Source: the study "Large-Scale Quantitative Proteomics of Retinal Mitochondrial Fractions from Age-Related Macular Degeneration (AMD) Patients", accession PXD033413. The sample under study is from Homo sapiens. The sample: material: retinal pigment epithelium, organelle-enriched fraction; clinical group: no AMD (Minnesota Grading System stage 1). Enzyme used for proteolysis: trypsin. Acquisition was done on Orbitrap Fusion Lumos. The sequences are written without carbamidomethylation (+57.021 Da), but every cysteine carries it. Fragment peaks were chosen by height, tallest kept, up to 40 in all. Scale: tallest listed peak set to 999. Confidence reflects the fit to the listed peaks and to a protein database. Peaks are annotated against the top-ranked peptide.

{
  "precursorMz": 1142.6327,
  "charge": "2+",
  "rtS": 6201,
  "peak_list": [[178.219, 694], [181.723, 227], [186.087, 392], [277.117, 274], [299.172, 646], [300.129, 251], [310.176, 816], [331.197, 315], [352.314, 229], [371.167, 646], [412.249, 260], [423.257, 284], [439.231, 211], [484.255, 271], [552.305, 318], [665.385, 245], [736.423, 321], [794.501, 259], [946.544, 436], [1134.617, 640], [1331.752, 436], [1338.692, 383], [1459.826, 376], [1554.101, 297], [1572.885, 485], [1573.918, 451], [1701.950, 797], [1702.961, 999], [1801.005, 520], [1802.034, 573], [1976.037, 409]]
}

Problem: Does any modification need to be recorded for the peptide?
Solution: No.

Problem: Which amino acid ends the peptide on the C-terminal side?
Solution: That is lysine (K).

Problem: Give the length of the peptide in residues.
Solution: The peptide is 20 residues long.

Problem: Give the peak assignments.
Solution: b2 at 186.087 | internal NAL at 299.172 | b3 at 300.129 | y2 at 310.176 | b4 at 371.167 | y3 at 423.257 | b5 at 484.255 | y4 at 552.305 | y5 at 665.385 | y6 at 736.423 | y8 at 946.544 | y11 at 1331.752 | b12 at 1338.692 | y12 at 1459.826 | y13 at 1572.885 | y14 at 1701.950 | y14 isotope at 1702.961 | y15 at 1801.005

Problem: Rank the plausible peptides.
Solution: GQNALVELQTQRPIALELYK (0.99)

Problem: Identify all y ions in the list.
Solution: y2, y3, y4, y5, y6, y8, y11, y12, y13, y14 and y15.

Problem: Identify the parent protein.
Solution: HBS1-like protein (HBS1L, Q9Y450), residues 638 to 657.

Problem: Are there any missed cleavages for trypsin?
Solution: Zero missed sites.